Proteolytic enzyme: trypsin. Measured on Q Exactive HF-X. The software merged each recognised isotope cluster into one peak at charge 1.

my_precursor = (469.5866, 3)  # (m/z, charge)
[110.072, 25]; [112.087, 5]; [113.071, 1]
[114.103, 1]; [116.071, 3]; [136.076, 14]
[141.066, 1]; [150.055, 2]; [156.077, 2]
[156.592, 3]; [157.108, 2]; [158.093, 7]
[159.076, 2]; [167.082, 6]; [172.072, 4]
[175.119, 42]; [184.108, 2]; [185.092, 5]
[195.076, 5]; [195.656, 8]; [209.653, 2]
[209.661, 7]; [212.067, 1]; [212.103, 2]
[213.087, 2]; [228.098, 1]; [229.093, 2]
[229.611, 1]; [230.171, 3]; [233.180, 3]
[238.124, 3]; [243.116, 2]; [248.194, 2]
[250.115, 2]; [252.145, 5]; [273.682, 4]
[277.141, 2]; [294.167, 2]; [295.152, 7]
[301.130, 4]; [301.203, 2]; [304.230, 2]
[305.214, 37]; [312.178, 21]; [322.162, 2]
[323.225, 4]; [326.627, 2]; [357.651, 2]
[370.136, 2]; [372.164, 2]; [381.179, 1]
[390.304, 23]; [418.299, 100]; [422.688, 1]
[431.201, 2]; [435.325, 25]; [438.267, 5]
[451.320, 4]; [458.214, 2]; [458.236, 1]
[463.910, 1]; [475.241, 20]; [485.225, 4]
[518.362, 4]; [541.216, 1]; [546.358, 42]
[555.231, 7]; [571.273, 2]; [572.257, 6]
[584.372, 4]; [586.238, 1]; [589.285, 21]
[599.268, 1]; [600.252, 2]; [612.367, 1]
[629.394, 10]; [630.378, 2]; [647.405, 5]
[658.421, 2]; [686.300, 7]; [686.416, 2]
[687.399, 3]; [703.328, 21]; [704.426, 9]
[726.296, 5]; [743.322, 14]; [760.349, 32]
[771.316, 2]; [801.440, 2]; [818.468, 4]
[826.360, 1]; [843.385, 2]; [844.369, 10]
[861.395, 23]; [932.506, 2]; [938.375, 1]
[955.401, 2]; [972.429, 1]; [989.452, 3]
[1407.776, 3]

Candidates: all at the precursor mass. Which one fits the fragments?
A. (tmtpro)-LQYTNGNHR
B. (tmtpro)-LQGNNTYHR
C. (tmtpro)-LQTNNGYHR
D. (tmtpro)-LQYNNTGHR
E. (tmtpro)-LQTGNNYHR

The answer is E.

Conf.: firm, 99%
Assignments: 110.07 imm H, 112.09 imm R-NH3, 136.08 imm Y, 141.07 int TG-H2O, 156.59 y2 2+, 157.11 y1-H2O, 158.09 y1-NH3, 159.08 int TG, 172.07 int GN, 175.12 y1, 229.09 int NN, 229.61 y3-NH3 2+, 238.12 y3 2+, 294.17 y2-H2O, 301.13 int YH, 305.21 whole tag, 312.18 y2, 372.16 y6-NH3 2+, 390.30 a1, 418.30 b1, 422.69 y7-NH3 2+, 431.20 y7 2+, 458.21 y3-NH3, 463.91 precursor-NH3 3+, 475.24 y3, 518.36 a2, 546.36 b2, 571.27 y4-H2O, 572.26 y4-NH3, 589.29 y4, 629.39 b3-H2O, 630.38 b3-NH3, 647.41 b3, 686.30 y5-NH3, 686.42 b4-H2O, 687.40 b4-NH3, 703.33 y5, 704.43 b4, 743.32 y6-NH3, 760.35 y6, 801.44 b5-NH3, 818.47 b5, 843.39 y7-H2O, 844.37 y7-NH3, 861.40 y7, 932.51 b6, 972.43 y8-NH3, 989.45 y8